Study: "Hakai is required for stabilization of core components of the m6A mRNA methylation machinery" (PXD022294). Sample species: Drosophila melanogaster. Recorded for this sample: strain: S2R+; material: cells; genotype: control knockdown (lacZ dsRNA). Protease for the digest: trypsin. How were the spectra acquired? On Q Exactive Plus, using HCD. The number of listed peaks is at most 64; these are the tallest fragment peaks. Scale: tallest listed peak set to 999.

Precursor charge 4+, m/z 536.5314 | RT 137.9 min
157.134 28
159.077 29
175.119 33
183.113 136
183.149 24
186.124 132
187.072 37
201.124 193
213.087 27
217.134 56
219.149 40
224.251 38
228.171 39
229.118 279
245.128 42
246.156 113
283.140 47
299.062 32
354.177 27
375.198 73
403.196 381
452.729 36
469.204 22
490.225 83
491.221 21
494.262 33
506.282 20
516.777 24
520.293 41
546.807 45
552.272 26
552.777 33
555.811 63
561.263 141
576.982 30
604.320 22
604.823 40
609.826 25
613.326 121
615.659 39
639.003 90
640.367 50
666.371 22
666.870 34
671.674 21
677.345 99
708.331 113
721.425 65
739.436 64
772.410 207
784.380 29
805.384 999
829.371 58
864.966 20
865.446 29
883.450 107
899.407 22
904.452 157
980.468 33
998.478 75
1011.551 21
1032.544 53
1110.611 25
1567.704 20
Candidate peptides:
1. LDADGKPDLSVKVPFADEAR [0.99]
Elemental formula: C94H151N25O32
Calculated monoisotopic mass: 2142.0957 Da
Mass error: +0.4 ppm
Explained intensity: 71%
Source protein: Staphylococcal nuclease domain-containing protein 1 (Tudor-SN, Q9W0S7)
Organism: Drosophila melanogaster
Explained peaks: 805.384: y7, 403.196: y7 2+, 229.118: b2, 772.410: y14 2+, 201.124: a2, 904.452: y8, 561.263: y5, 186.124: int. GK, 708.331: y6, 246.156: y2, 677.345: y19 3+, 639.003: y18 3+, 490.225: y4, 375.198: y3, 217.134: int. PF-CO, 1032.544: y9, 640.367: int. PDLSVK, 245.128: int. PF, 228.171: int. VK, 187.072: int. DA, 452.729: y8 2+, 666.870: y12 2+ 13C, 175.119: y1, 576.982: y16 3+, 159.077: int. DA-CO, 213.087: int. PD, 609.826: y11 2+, 516.777: y9 2+, 666.371: y12 2+, 864.966: y16 2+